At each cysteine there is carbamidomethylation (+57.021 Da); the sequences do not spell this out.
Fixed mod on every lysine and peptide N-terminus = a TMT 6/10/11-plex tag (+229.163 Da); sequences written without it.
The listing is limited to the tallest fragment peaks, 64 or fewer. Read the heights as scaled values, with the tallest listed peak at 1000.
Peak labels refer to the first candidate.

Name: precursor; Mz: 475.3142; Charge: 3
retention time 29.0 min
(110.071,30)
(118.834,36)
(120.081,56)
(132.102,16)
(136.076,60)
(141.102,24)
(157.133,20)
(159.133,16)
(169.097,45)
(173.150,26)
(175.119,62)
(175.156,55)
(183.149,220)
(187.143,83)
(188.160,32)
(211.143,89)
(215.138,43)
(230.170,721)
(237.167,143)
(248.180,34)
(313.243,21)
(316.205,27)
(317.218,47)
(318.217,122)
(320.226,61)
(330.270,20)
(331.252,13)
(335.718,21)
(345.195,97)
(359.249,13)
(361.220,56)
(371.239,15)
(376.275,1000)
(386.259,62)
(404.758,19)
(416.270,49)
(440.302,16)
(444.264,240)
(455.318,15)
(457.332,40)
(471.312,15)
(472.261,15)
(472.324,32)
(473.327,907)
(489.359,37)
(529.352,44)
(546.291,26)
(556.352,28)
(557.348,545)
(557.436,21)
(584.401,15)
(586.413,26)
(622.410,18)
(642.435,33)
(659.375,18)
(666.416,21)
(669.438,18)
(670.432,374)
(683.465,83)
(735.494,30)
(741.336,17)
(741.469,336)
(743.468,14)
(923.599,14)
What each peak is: 141.10 [AP-CO internal] | 169.10 [AP internal] | 183.15 [PL-CO internal] | 211.14 [PL internal] | 230.17 [intact tag] | 237.17 [y(2) 2+] | 345.20 [b(1)] | 359.25 [y(1)-NH3] | 376.28 [y(1)] | 416.27 [a(2)] | 444.26 [b(2)] | 455.32 [y(2)-H2O] | 473.33 [y(2)] | 529.35 [a(3)] | 557.35 [b(3)] | 586.41 [y(3)] | 642.44 [a(4)] | 670.43 [b(4)] | 683.47 [y(4)] | 741.47 [b(5)]
Candidate peptides:
1. N(deam)VIIAPLPK | confident, 99%
Elemental formula: C62[13C]8H120N12[15N]2O16
Calculated monoisotopic mass: 1422.9216 Da
Precursor error: -0.6 ppm
Share of listed intensity explained: 78%
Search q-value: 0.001
Neutral mass: 1422.921 Da
Order not fixed by the main ion series: none

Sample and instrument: Organism(s): Gallus gallus. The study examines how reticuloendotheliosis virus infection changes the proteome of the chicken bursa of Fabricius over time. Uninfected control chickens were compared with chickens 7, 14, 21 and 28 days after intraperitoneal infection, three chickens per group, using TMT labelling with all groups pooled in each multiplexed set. For digestion, trypsin was used. Fragmentation was carried out by HCD, with Q Exactive Plus as the instrument.